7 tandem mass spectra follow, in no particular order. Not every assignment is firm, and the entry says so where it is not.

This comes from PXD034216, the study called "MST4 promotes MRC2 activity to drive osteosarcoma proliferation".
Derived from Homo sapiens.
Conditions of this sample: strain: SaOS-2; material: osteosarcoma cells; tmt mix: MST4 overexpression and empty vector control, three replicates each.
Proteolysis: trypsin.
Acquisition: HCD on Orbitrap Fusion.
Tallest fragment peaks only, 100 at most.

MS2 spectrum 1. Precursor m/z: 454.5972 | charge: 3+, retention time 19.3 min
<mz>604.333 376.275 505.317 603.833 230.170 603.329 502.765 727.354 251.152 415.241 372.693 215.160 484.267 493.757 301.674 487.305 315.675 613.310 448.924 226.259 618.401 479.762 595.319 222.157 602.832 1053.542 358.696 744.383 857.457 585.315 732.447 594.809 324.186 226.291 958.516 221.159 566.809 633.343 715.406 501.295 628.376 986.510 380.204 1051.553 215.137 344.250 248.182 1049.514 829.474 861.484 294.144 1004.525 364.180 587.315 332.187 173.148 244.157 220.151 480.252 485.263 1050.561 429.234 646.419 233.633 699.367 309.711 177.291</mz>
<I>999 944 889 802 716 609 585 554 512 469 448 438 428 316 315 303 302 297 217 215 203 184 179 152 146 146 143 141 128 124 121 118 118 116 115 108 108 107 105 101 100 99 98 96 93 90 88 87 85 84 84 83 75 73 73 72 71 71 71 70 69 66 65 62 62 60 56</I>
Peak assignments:
- 376.275: y1 +K[+229.1629]
- 505.317: y2 +E
- 732.447: y4 +AR
- 861.484: y5 +E
- 501.295: b3 +[+229.1629]-AEA
- 857.457: b6 +EAR
- 429.234: b6++
- 986.510: b7 +E
- 493.757: b7++
- 487.305: y2-H2O
- 244.157: y2-H2O++
- 829.474: a6
- 958.516: a7
- 448.924: precursor-NH3+++
- 230.170: tag ion
Interpretation: [+229.1629]-AEAEAREK[+229.1629] [outside chance]
Neutral mass: 1360.770 Da

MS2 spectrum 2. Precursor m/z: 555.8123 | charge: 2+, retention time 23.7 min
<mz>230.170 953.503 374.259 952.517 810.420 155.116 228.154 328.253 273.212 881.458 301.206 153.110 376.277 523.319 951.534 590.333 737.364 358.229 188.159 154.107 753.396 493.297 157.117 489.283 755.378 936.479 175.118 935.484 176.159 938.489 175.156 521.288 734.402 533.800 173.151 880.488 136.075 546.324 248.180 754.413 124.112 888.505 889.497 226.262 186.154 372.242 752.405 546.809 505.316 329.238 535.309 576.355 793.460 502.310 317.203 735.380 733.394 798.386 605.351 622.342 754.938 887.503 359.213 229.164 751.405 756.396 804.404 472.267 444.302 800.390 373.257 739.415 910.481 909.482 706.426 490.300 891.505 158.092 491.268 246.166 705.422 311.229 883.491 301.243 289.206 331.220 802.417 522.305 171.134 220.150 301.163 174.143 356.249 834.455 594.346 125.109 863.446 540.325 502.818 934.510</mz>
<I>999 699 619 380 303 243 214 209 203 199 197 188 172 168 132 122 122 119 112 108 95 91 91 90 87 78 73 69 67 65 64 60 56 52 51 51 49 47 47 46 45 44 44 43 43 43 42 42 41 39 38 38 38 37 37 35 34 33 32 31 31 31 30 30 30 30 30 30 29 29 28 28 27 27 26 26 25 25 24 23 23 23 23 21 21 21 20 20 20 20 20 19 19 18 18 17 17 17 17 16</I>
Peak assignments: nothing assigned
Interpretation: no reliable match
Neutral mass: 1109.610 Da

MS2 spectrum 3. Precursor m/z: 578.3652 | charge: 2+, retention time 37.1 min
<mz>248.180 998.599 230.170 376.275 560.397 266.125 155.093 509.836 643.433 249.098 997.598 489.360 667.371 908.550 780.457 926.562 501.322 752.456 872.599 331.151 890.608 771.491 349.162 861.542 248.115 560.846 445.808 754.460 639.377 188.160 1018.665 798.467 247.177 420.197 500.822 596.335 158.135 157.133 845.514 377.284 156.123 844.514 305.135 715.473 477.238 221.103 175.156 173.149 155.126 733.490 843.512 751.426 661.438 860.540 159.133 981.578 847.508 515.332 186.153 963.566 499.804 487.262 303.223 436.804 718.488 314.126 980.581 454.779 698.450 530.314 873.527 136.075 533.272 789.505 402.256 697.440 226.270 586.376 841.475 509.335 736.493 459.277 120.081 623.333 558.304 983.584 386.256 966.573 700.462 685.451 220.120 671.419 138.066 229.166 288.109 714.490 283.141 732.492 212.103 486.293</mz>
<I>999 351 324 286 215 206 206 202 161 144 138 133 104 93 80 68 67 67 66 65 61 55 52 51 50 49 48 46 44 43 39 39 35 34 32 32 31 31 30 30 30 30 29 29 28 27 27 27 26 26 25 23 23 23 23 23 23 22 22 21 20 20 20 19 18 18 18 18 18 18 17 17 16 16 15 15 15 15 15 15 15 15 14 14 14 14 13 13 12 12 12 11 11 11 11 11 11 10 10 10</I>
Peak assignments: nothing assigned
Interpretation: unidentified
Neutral mass: 1154.716 Da

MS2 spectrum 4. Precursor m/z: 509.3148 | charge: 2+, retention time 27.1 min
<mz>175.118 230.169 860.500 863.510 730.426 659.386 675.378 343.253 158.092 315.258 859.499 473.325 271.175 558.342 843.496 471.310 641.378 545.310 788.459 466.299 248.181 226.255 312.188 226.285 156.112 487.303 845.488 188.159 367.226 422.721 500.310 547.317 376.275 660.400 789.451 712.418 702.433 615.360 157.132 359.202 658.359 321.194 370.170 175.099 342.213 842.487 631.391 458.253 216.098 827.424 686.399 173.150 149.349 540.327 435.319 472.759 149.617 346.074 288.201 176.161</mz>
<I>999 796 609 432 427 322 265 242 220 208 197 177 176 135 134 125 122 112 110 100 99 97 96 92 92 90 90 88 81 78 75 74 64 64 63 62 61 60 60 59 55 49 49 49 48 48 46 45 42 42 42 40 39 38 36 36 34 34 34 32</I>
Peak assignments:
- 175.118: y1 +R
- 288.201: y2 +L
- 547.317: y5 +STA
- 675.378: y6 +Q
- 343.253: b1 +[+229.1629]-I
- 471.310: b2 +Q
- 558.342: b3 +S
- 659.386: b4 +T
- 730.426: b5 +A
- 158.092: y1-NH3
- 271.175: y2-NH3
- 342.213: y3-NH3
- 540.327: b3-H2O
- 641.378: b4-H2O
- 712.418: b5-H2O
- 315.258: a1
- 631.391: a4
- 702.433: a5
- 500.310: precursor-H2O++
- 216.098: int. QS
- 230.169: tag ion
Interpretation: [+229.1629]-IQSTALR [probable]
Chemical formula: C41[13C]4H81N12[15N]O13
Mass error: -3.0 ppm
Neutral mass: 1016.615 Da

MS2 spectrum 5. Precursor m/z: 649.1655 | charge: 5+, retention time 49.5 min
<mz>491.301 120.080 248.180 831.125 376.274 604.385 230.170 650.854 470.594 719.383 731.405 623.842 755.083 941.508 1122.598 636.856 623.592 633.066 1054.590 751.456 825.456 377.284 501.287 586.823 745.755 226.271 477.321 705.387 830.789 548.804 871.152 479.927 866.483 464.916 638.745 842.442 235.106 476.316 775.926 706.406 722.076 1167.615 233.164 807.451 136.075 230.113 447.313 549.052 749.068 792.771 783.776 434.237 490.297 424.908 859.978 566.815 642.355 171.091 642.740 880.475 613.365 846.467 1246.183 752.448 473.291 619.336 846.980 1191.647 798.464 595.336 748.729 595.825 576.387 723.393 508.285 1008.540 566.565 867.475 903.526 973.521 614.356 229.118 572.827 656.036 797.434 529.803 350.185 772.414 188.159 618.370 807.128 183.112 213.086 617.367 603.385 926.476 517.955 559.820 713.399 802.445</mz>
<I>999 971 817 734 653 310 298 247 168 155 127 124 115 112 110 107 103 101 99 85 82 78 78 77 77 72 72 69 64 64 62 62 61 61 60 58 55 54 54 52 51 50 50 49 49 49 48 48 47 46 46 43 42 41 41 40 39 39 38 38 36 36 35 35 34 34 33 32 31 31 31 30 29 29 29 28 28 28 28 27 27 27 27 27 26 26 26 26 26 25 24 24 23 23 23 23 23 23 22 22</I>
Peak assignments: nothing assigned
Interpretation: unknown
Neutral mass: 3240.791 Da

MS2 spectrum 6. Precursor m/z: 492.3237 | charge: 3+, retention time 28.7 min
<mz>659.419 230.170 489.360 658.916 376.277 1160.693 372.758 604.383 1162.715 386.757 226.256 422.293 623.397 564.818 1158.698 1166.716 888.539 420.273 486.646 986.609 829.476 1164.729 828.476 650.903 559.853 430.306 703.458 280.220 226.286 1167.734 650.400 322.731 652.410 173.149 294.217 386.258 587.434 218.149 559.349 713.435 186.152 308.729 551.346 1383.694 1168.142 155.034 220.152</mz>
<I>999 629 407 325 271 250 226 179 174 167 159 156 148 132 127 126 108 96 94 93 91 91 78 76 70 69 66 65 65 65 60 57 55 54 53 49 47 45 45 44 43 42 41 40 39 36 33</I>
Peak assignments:
- 376.277: y1 +K[+229.1629]
- 489.360: y2 +L
- 604.383: y3 +D
- 703.458: y4 +V
- 888.539: y6 +GQ
- 587.434: b1 +[+229.1629]-K[+229.1629]
- 294.217: b1++
- 322.731: b2++ +G
- 386.757: b3++ +Q
- 986.609: b5 +VD
- 486.646: precursor-NH3+++
- 230.170: tag ion
Interpretation: [+229.1629]-K[+229.1629]GQVDLK[+229.1629] [probable]
Chemical formula: C58[13C]12H122N13[15N]3O17
Mass error: +0.4 ppm
Neutral mass: 1473.949 Da

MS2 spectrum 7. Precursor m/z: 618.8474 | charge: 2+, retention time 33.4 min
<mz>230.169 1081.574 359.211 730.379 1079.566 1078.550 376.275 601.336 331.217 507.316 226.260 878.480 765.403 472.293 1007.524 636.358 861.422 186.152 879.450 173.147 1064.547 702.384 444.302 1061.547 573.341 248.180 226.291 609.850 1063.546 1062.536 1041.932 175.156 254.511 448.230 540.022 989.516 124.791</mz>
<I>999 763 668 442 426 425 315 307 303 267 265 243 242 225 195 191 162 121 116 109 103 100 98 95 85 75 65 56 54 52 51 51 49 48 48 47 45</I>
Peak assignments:
- 331.217: y2 +RR
- 636.358: y5 +SFA
- 765.403: y6 +E
- 878.480: y7 +I
- 359.211: b1 +[+229.1629]-E
- 472.293: b2 +I
- 601.336: b3 +E
- 444.302: a2
- 573.341: a3
- 609.850: precursor-H2O++
- 230.169: tag ion
Interpretation: [+229.1629]-EIESFARR [outside chance]; else [+229.1629]-ELM[+15.9949]VTSRR [outside chance]
More than one sequence is compatible with the scan.
Neutral mass: 1235.680 Da